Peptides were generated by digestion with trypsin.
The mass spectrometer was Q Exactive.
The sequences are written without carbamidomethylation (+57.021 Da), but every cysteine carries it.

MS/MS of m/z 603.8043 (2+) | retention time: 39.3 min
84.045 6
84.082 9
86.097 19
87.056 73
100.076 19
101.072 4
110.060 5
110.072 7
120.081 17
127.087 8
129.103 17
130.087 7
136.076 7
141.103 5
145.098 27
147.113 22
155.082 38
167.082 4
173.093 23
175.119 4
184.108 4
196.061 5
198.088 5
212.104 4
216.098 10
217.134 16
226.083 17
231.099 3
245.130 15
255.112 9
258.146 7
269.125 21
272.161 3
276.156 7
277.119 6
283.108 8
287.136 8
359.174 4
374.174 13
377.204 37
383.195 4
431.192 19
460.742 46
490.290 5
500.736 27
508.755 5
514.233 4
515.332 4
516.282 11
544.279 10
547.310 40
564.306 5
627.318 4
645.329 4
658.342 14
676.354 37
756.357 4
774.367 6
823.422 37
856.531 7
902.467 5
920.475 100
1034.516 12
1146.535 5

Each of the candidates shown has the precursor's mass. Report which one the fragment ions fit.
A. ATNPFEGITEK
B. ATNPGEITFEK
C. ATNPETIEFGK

Candidate A. Matches among the b and y ions: 12 for A, 8 for B and 7 for C.

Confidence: 99%
Annotated peaks:
147.113  y1
276.156  y2
377.204  y3
490.290  y4
547.310  y5
676.354  y6
823.422  y7
920.475  y8
460.742  y8^2
1034.516  y9
173.093  b2
287.136  b3
129.103  y1-H2O
130.087  y1-NH3
258.146  y2-H2O
658.342  y6-H2O
902.467  y8-H2O
508.755  y9-H2O^2
155.082  b2-H2O
269.125  b3-H2O
514.233  b5-NH3
145.098  a2
184.108  internal NP-CO
198.088  internal TN-H2O
212.104  internal NP
216.098  internal TN
217.134  internal PF-CO
231.099  internal TE
245.130  internal PF
272.161  internal GIT
277.119  internal FE
359.174  internal NPF
374.174  internal PFE
431.192  internal PFEG
544.279  internal PFEGI
645.329  internal PFEGIT
84.045  imm E-H2O
84.082  imm K-NH3
86.097  imm L/I
87.056  imm N
120.081  imm F